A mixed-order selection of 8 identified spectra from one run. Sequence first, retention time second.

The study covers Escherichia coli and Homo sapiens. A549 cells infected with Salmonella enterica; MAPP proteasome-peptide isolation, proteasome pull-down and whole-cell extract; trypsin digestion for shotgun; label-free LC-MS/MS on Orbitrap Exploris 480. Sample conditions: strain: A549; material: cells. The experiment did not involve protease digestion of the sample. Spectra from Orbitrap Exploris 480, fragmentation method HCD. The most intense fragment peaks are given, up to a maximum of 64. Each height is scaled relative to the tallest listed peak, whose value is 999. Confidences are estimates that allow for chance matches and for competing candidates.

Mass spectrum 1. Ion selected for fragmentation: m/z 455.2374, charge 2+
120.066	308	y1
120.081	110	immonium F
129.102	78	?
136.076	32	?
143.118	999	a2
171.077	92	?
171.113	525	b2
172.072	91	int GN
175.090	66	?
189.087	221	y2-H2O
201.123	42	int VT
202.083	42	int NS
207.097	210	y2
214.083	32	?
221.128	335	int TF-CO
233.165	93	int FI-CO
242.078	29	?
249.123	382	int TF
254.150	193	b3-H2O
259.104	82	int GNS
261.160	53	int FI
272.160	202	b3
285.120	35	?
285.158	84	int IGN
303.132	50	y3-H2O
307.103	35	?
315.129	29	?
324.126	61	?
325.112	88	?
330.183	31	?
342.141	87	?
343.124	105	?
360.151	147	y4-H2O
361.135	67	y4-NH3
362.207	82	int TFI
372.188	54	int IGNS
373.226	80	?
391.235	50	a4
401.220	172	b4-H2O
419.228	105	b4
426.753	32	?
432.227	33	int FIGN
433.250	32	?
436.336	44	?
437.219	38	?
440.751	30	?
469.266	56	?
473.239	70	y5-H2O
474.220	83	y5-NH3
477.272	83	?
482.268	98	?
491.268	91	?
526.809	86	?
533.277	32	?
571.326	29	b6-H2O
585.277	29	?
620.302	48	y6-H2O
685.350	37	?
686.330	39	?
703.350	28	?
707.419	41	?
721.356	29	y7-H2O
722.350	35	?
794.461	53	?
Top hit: AVTFIGNST - 99%
tR = 47.3 min

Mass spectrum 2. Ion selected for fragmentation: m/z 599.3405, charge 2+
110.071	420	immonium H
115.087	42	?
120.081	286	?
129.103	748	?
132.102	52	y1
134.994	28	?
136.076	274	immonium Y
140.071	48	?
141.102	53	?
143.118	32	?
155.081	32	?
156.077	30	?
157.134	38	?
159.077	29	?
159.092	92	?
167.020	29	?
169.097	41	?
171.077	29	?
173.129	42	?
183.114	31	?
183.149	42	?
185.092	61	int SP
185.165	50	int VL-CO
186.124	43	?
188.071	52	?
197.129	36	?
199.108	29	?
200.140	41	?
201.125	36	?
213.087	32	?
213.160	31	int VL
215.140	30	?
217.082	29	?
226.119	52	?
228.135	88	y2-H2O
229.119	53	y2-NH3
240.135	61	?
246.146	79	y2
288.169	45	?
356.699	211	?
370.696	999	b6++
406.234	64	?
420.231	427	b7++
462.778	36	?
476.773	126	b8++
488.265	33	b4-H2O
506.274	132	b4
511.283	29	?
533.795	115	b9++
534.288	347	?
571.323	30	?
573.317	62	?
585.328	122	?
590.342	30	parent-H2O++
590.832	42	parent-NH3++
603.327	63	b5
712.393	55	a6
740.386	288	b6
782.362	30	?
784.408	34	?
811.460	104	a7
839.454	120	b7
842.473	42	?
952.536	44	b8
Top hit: RVYSPHVLNL - 99%
tR = 48.8 min

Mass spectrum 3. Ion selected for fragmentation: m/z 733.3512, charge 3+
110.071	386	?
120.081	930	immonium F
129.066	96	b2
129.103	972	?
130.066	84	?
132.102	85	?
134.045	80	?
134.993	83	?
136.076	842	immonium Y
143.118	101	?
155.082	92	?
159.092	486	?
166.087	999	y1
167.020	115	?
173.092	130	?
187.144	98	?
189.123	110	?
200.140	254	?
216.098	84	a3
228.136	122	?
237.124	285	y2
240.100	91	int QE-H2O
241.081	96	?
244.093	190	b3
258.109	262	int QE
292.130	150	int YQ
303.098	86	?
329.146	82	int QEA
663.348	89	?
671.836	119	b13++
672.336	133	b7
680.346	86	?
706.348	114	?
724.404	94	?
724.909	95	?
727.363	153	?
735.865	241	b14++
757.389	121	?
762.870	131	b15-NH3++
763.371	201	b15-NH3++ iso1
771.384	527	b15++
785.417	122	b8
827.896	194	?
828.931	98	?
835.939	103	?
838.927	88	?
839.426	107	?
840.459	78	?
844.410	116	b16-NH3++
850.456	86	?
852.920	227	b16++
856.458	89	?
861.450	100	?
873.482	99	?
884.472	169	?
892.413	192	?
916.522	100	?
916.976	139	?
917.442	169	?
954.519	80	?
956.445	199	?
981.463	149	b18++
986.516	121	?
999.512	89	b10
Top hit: AGDDKKGIVDQSQQAYQEAF - 99%
tR = 47.7 min

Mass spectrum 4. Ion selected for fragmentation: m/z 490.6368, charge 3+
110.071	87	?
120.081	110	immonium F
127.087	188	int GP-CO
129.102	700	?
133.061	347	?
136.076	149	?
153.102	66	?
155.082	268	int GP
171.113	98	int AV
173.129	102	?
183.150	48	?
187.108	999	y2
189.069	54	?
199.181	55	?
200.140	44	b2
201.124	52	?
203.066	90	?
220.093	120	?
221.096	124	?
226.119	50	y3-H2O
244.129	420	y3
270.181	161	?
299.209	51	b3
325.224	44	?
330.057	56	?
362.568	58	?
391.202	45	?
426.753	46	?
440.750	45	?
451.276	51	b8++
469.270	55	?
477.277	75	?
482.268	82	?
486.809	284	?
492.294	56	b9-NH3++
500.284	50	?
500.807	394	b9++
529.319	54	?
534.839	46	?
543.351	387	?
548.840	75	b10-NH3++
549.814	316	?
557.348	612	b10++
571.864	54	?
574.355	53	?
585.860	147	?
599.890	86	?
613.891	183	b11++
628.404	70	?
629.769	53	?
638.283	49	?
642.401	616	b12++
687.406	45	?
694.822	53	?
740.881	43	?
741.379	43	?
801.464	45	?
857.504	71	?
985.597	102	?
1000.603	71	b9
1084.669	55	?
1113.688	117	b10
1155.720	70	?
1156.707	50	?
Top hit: KAVKGFRNVIIGPA - 99%
tR = 40.6 min

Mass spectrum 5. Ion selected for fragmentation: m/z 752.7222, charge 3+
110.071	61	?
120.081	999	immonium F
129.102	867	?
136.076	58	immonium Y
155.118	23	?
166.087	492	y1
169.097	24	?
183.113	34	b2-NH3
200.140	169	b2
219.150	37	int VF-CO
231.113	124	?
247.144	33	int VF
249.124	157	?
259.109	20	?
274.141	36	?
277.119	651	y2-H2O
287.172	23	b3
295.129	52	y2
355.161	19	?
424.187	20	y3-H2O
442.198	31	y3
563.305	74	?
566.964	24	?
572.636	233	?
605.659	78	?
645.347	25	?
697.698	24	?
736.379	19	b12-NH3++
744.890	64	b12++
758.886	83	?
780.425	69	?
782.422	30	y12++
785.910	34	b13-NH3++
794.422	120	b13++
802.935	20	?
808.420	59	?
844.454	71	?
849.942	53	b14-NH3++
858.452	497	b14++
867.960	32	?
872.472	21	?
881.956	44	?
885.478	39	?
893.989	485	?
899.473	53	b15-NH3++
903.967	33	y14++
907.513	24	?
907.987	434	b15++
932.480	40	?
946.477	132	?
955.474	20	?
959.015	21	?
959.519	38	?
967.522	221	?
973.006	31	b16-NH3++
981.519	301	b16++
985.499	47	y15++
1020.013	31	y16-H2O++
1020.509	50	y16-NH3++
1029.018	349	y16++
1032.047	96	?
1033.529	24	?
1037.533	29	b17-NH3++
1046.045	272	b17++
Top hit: AKSYNEQRIRQNVQVFEF - 99%
tR = 52.6 min

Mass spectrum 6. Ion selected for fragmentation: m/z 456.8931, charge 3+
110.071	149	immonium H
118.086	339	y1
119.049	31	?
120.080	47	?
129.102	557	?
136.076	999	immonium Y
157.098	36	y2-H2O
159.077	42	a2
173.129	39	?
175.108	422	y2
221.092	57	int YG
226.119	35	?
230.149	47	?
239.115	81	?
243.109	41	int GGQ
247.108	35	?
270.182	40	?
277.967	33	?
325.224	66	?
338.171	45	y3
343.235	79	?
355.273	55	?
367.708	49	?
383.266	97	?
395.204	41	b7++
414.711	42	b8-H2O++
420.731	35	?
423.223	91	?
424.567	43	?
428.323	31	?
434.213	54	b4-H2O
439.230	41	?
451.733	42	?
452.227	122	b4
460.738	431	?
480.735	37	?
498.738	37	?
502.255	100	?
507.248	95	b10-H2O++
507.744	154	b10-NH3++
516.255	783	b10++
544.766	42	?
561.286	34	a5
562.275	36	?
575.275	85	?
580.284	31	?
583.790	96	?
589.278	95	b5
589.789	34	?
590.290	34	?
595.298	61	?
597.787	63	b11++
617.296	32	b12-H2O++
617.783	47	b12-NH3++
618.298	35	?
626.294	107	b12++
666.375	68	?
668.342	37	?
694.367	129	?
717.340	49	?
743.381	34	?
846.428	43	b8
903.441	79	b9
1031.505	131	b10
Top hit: ADKHHSLGGQYGV - 99%
tR = 24.6 min

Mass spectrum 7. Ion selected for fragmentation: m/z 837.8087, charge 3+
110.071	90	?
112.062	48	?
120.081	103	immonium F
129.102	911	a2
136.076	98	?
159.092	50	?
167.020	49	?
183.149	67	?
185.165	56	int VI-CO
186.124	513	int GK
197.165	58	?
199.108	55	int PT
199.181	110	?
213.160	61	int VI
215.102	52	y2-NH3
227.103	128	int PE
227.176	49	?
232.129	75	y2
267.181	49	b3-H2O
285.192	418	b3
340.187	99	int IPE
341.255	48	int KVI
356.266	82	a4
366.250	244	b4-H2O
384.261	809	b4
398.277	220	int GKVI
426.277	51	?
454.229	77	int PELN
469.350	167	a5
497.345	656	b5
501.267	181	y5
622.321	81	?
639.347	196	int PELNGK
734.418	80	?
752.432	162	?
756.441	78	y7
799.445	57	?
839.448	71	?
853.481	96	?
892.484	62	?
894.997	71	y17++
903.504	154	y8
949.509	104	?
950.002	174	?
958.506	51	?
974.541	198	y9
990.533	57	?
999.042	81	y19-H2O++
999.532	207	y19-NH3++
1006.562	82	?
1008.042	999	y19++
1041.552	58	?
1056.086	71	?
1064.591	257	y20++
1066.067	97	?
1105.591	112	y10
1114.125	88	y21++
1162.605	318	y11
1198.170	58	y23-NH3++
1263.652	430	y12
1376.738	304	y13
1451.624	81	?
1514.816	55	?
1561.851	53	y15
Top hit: VGKVIPELNGKLTGMAFRVPTANV - 99%
tR = 69.5 min

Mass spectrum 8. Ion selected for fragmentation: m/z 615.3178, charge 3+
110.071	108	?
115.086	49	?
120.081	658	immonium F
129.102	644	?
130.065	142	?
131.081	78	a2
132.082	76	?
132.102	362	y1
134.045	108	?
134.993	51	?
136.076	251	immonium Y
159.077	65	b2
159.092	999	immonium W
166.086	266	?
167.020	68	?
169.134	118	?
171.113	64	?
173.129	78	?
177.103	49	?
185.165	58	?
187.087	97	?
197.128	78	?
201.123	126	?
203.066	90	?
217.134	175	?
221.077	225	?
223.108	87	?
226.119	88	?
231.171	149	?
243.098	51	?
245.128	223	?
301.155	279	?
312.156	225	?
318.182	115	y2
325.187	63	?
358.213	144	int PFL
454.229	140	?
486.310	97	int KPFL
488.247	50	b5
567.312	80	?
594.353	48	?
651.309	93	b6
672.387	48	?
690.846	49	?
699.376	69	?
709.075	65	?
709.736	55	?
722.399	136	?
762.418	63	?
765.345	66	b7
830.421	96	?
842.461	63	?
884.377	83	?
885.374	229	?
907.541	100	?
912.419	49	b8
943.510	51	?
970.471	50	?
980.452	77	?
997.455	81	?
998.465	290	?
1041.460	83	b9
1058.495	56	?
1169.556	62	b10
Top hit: SAKSNYNFEKPFLWL - 99%
tR = 80.3 min